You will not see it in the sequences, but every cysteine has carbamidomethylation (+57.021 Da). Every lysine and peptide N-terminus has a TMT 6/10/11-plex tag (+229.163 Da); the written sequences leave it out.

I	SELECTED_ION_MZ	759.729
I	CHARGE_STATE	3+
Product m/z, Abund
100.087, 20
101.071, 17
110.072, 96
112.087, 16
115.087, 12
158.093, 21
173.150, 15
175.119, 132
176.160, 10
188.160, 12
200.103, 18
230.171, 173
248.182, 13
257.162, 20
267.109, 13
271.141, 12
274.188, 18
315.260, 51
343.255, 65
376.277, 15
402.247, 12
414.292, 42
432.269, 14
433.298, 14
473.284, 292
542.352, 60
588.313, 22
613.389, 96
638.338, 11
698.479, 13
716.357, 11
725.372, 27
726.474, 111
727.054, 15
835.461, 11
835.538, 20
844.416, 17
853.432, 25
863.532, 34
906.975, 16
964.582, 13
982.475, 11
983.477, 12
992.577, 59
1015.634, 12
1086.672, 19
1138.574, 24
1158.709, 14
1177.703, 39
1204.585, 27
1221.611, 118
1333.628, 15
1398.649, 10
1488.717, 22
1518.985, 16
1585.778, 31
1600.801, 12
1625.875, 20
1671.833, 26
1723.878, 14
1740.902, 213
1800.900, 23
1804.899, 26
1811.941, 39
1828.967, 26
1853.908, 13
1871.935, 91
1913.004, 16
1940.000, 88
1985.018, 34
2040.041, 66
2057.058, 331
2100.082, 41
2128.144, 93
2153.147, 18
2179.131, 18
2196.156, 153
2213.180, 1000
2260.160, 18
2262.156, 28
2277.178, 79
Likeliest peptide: LAQALHEM(ox)REQHDAQVR
Chance of being right: 0.99
PTMs: oxidation on M8
Bonds covered: 16 of 16
Organism: Homo sapiens
Observed mass: 2276.165 Da
Order taken from the database: none
Annotation:
175.119 → y1
274.188 → y2
402.247 → y3
473.284 → y4
588.313 → y5
725.372 → y6
853.432 → y7
982.475 → y8
1138.574 → y9
343.255 → b1
414.292 → b2
542.352 → b3
613.389 → b4
726.474 → b5
863.532 → b6
432.269 → b6++
992.577 → b7
1804.899 → b13
158.093 → y1-NH3
257.162 → y2-NH3
1221.611 → y10-CH4SO
1600.801 → y13-CH4SO
1671.833 → y14-CH4SO
1625.875 → b12-CH4SO
1740.902 → b13-CH4SO
1811.941 → b14-CH4SO
1940.000 → b15-CH4SO
315.260 → a1
698.479 → a5
835.538 → a6
964.582 → a7
2277.178 → parent
271.141 → int(AQA)
101.071 → Q immonium
110.072 → H immonium
112.087 → R-NH3 immonium
230.171 → whole tag
983.477 → y8 13C

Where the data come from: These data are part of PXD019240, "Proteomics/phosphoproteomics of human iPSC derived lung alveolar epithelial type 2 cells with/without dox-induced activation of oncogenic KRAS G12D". Origin (species): Homo sapiens. Recorded for this sample: strain: iPSC line with NKX2-1 GFP and SFTPC tdTomato reporters; material: iPSC-derived alveolar epithelial type 2 cells; genotype: doxycycline-inducible KRAS G12D in AAVS1; extract: whole proteome; tmt mix: doxycycline vs vehicle. The sample was digested using trypsin. The experiment used Q Exactive HF-X as its mass spectrometer. Where isotope peaks gave a fragment's charge, it was converted to its singly charged m/z.